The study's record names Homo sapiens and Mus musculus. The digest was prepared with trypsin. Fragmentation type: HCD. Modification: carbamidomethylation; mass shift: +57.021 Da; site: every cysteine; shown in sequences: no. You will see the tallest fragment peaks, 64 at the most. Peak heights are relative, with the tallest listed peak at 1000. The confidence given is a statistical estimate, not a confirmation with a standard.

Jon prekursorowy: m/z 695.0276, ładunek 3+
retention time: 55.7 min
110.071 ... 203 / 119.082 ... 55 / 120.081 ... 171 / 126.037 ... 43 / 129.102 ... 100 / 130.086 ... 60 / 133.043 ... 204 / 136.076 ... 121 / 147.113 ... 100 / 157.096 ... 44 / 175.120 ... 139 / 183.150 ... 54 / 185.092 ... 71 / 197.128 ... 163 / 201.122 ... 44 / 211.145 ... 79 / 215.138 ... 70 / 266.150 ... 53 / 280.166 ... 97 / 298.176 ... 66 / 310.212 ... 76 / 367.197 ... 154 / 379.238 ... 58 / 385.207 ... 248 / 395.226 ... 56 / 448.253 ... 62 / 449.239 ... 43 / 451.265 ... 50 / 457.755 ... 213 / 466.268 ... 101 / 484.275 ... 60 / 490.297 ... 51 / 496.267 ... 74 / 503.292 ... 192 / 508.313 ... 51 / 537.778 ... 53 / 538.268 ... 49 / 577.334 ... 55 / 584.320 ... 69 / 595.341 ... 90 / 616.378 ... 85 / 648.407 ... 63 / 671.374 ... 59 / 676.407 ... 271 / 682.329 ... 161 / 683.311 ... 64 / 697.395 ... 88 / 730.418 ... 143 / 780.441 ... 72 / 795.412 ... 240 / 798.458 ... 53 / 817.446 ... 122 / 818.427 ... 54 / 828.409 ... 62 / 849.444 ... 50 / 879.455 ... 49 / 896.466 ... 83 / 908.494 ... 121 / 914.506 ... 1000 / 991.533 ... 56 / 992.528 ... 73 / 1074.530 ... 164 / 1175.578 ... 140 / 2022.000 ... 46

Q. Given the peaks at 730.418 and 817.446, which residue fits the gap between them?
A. The step is 87.028; serine (S) has residue mass 87.032 and matches it.

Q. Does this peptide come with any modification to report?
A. Negative.

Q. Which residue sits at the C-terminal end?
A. Arginine, R.

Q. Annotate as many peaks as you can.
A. {"175.120": "y1 +R", "503.292": "y5", "616.378": "y6 +L", "730.418": "y7 +N", "817.446": "y8 +S", "914.506": "y9 +P", "457.755": "y9++", "1074.530": "y10 +C", "1175.578": "y11 +T", "682.329": "b6", "795.412": "b7 +I", "908.494": "b8 +L", "449.239": "y9-NH3++", "991.533": "b9-H2O", "992.528": "b9-NH3", "496.267": "b9-H2O++", "157.096": "int PS-CO", "185.092": "int PS", "197.128": "int LT-H2O", "215.138": "int LT", "110.071": "H immonium", "133.043": "C(cam) immonium", "136.076": "Y immonium"}

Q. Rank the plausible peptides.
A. NPHLGYILTCPSNLGTGLR (very high)